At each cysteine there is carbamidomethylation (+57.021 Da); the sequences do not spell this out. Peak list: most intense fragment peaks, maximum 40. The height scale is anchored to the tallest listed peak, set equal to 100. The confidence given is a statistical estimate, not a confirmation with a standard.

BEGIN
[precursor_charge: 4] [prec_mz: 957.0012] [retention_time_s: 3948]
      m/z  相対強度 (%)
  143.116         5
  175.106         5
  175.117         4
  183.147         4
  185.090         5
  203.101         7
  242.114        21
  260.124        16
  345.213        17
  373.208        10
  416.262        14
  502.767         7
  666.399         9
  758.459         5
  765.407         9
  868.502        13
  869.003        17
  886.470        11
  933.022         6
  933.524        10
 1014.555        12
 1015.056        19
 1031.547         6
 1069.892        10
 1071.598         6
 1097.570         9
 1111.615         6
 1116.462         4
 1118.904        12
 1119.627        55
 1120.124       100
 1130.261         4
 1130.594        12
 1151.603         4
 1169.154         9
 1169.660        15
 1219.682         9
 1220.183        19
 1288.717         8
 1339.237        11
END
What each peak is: 175.117 is y1 +R, 416.262 is y4 +LAG, 666.399 is y12(2+), 758.459 is y14(2+) +AL, 868.502 is y16(2+) +GY, 933.022 is y17(2+) +E, 1014.555 is y18(2+) +Y, 1119.627 is y20(2+) +PI, 1169.154 is y21(2+) +V, 1219.682 is y22(2+) +T, 203.101 is b2 +TT, 260.124 is b3 +G, 373.208 is b4 +I, 185.090 is b2-H2O, 242.114 is b3-H2O, 175.106 is a2, 345.213 is a4, 869.003 is y16(2+) iso1, 933.524 is y17(2+) iso1, 1015.056 is y18(2+) iso1, 1120.124 is y20(2+) iso1, 1169.660 is y21(2+) iso1, 1220.183 is y22(2+) iso1
Possible identities:
1) TTGIVM[Oxidation]DSGDGVTHTVPIYEGYALPHAILRLDLAGR (highly likely)
Mods: oxidation on M6
Molecular formula: C169H270N46O53S
Monoisotopic mass: 3823.9567 Da
Bonds covered: 13 of 35
Precursor neutral mass: 3823.976 Da
Residues the ladder does not order: V5-H14, P17-I18, G21-Y22, A23-L24, P25-D32, L33-G35

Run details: Sample source (organism): Homo sapiens. Recorded for this sample: clinical group: histologically normal; time: adult; material: natural killer cells; extract: basic reversed-phase peptide fractionation; method: basic reversed-phase fractionation, LTQ Orbitrap Elite; fraction: 13. enzyme=trypsin. Spectra were acquired by HCD fragmentation.